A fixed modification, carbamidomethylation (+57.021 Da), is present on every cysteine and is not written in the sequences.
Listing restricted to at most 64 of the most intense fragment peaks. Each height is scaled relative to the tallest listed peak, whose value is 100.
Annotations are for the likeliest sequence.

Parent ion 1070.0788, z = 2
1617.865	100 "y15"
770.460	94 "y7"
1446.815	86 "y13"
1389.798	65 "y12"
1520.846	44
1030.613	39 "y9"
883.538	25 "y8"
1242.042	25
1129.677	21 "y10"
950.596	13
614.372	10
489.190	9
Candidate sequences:
- GVAFFGNGPYVFLPGIQISR	90%
Elemental formula: C103H151N25O25; Monoisotopic mass: 2138.1313 Da; Cleavages seen: 7 of 19; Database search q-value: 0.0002; Precursor neutral mass: 2138.143 Da; Order not shown by the fragments: G1-F5, G6-N7, P9-Y10, P14-R20

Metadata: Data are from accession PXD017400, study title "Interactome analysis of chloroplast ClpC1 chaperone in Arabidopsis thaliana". The biological material was derived from Arabidopsis thaliana. Recorded for this sample: material: rosette leaf, StrepTactin affinity eluate. The sample was digested using trypsin. Measured on Q Exactive.